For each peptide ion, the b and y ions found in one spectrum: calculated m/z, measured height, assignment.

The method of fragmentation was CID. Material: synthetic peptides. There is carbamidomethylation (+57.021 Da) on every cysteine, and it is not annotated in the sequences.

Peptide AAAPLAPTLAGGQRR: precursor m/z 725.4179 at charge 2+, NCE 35
311.171  300 b4
379.225  500 y7^2+
424.255  1300 b5
478.275  1801 y9^2+
495.293  1300 b6
513.794  1400 y10^2+
516.300  100 y4
570.336  200 y11^2+
573.322  300 y5
618.862  10000 y12^2+
644.359  400 y6
654.381  3301 y13^2+
689.899  400 y14^2+
693.393  900 b8
757.443  200 y7
806.477  200 b9
858.490  200 y8
877.514  500 b10
955.543  2900 y9
991.557  100 b12
1026.580  700 y10
1139.664  200 y11
1236.717  300 y12
1275.717  1400 b14

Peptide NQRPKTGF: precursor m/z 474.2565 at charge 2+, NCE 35
166.086  1786 y1
223.108  1428 y2
243.109  1071 b2
324.155  2500 y3
353.206  357 y6^2+
363.206  4285 b6^2+
391.717  2142 b7^2+
399.210  7500 b3
417.235  3928 y7^2+
452.250  2856 y4
549.303  4285 y5
624.358  10000 b5
705.404  3928 y6
725.405  714 b6

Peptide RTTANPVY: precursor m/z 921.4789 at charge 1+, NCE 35
281.150  200 y2
359.204  600 b3
378.202  2000 y3
430.241  1700 b4
492.245  1000 y4
544.284  6699 b5
641.337  1400 b6
740.405  10000 b7
765.378  500 y7

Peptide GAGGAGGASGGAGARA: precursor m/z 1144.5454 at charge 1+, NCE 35
371.167  100 b6
374.215  300 y4
445.252  300 y5
502.273  500 y6
559.295  1100 y7
586.258  500 b9
643.279  200 b10
646.327  1100 y8
700.301  800 b11
717.364  800 y9
771.338  600 b12
774.385  1000 y10
828.359  600 b13
831.407  1600 y11
899.397  700 b14
902.444  1000 y12
959.465  1100 y13
1016.487  2900 y14
1055.498  10000 b15
1087.524  800 y15

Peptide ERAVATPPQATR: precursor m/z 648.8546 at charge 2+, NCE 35
276.167  100 y2
286.151  1000 b2
335.188  100 y6^2+
357.188  200 b3
411.727  200 b8^2+
421.230  300 y8^2+
456.257  200 b4
475.756  200 b9^2+
511.275  300 b10^2+
527.294  600 b5
572.315  300 y5
584.333  10000 y11^2+
628.341  2400 b6
669.368  3301 y6
725.394  100 b7
770.416  1600 y7
841.453  1700 y8
940.521  1000 y9
950.505  400 b9
1011.558  2800 y10
1021.543  400 b10
1122.590  700 b11
1167.659  100 y11

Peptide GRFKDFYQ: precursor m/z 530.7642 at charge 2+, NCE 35
214.130  505 b2
245.150  101 b4^2+
302.664  404 b5^2+
310.140  2627 y2
350.669  404 y5^2+
361.198  808 b3
376.198  909 b6^2+
424.203  404 y6^2+
457.208  6162 y3
457.730  7173 b7^2+
489.293  3232 b4
502.253  1313 y7^2+
572.235  303 y4
604.320  7778 b5
700.330  303 y5
751.389  4041 b6
847.398  808 y6
914.452  10000 b7

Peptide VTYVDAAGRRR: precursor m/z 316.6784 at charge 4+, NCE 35
175.119  200 y1
201.123  1100 b2
229.477  2700 y6^3+
267.819  600 y7^3+
272.675  600 y4^2+
300.842  500 y8^3+
308.194  1400 y5^2+
343.712  2000 y6^2+
355.197  10000 y9^3+
364.187  200 b3
401.226  4500 y7^2+
450.760  3701 y8^2+
463.255  200 b4
532.291  200 y9^2+
578.282  300 b5

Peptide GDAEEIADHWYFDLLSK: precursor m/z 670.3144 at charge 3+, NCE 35
244.093  400 b3
347.229  200 y3
361.708  200 y6^2+
373.135  500 b4
443.239  300 y7^2+
460.313  400 y4
469.696  200 b9^2+
502.178  700 b5
536.279  500 y8^2+
562.736  400 b10^2+
575.340  700 y5
604.809  700 y9^2+
615.262  1200 b6
644.267  3799 b11^2+
662.322  2300 y10^2+
686.299  500 b7
697.841  3401 y11^2+
717.802  500 b12^2+
722.408  4099 y6
754.383  5801 y12^2+
775.315  300 b13^2+
801.326  200 b8
818.904  10000 y13^2+
831.857  500 b14^2+
883.425  4199 y14^2+
885.472  900 y7
888.399  500 b15^2+
918.944  5298 y15^2+
938.385  500 b9
1071.551  200 y8
1124.464  500 b10

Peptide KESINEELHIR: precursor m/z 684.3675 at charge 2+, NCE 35
258.145  1230 b2
288.203  1538 y2
345.177  461 b3
425.262  3691 y3
455.741  615 y7^2+
458.261  769 b4
512.283  1230 y8^2+
538.346  5078 y4
540.770  615 b9^2+
555.799  2769 y9^2+
572.304  461 b5
597.312  461 b10^2+
620.320  6924 y10^2+
667.389  7231 y5
701.346  769 b6
796.431  3538 y6
830.389  1384 b7
910.474  10000 y7
943.473  1384 b8
1023.558  3230 y8
1080.532  1230 b9
1110.590  8770 y9
1193.616  2153 b10
1239.633  3845 y10

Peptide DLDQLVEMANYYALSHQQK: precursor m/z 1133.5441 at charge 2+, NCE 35
344.145  316 b3
403.230  737 y3
472.204  1053 b4
540.289  2527 y4
569.288  842 y9^2+
585.288  2737 b5
626.309  105 y10^2+
627.321  6001 y5
684.356  2000 b6
727.348  316 y12^2+
740.405  3684 y6
791.870  737 y13^2+
811.442  6104 y7
813.399  2316 b7
841.404  1158 y14^2+
897.946  2211 y15^2+
932.433  421 b16^2+
944.439  2947 b8
961.975  5581 y16^2+
974.505  7368 y8
996.462  105 b17^2+
1015.477  2316 b9
1019.489  2842 y17^2+
1060.491  421 b18^2+
1076.031  4211 y18^2+
1137.569  316 y9
1251.612  8423 y10
1292.583  3894 b11
1322.649  9683 y11
1453.689  7261 y12
1455.646  2947 b12
1526.683  1158 b13
1582.732  10000 y13
1639.767  1053 b14
1681.800  4316 y14
1726.799  526 b15
1794.884  632 y15
1863.858  632 b16
1991.917  632 b17

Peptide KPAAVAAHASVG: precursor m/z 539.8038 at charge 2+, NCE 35
175.108  154 y2
226.155  615 b2
262.140  308 y3
297.192  154 b3
333.177  308 y4
368.229  461 b4
373.719  1692 b8^2+
409.238  4768 b9^2+
452.754  10000 b10^2+
467.298  1230 b5
470.236  1077 y5
475.756  1846 y11^2+
502.288  8154 b11^2+
609.372  1077 b7
612.310  923 y7
711.378  615 y8
746.431  1692 b8
782.416  769 y9
817.468  1230 b9
853.453  1230 y10
904.500  308 b10
950.505  2153 y11

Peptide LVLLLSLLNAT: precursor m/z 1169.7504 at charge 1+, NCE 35
439.328  1300 b4
531.314  100 y5
552.412  1500 b5
618.346  200 y6
639.444  400 b6
731.430  300 y7
752.528  1600 b7
844.514  200 y8
865.612  1500 b8
957.598  300 y9
979.655  1300 b9
1050.692  10000 b10
1056.666  300 y10